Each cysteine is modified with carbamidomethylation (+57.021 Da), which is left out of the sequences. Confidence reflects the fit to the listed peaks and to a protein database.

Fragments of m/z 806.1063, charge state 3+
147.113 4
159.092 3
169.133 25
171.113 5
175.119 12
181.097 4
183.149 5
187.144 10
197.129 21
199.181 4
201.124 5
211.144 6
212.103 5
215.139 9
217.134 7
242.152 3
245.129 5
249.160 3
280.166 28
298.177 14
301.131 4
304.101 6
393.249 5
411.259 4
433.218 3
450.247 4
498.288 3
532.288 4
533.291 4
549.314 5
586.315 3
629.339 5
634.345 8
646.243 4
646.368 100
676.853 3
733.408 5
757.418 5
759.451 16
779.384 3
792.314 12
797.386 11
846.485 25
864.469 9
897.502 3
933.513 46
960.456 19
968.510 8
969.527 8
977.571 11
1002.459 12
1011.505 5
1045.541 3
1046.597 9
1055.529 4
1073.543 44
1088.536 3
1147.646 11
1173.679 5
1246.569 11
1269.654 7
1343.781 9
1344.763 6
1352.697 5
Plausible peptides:
1. YHGPQTLYLPVTLSSIPVFQR (almost certain)
Intensity explained: 73% | Bonds covered: 13 of 20 | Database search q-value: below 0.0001 | From protein: Neutral alpha-glucosidase AB (GANAB, F1N6Y1) | Organism: Bos taurus | Residues whose order the peaks leave open: Y1-H2, G3-L7, P10-V11, F19-Q20
Fragment matches: [(169.133, "int(PV-CO)"), (175.119, "y1"), (183.149, "int(LP-CO)"), (187.144, "int(TL-CO)"), (197.129, "int(PV)"), (201.124, "int(VT)"), (211.144, "int(LP)"), (215.139, "int(TL)"), (280.166, "int(PVT-H2O)"), (298.177, "int(PVT)"), (301.131, "b2"), (411.259, "int(LPVT)"), (433.218, "y3-NH3"), (450.247, "y3"), (532.288, "y4-NH3"), (549.314, "y4"), (629.339, "y5-NH3"), (646.368, "y5"), (676.853, "b12-H2O^2+"), (759.451, "y6"), (779.384, "b7-H2O"), (797.386, "b7"), (846.485, "y7"), (933.513, "y8"), (960.456, "b8"), (1045.541, "a9"), (1046.597, "y9"), (1055.529, "b9-H2O"), (1073.543, "b9"), (1147.646, "y10"), (1269.654, "b11"), (1343.781, "y12"), (1352.697, "b12-H2O")]

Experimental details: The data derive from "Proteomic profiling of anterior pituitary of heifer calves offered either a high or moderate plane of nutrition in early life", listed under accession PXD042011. Organism: Bos taurus. Sample details: material: anterior pituitary; time: 21 weeks of age. Digest: trypsin. Precursors were fragmented using HCD; instrument: Q Exactive HF.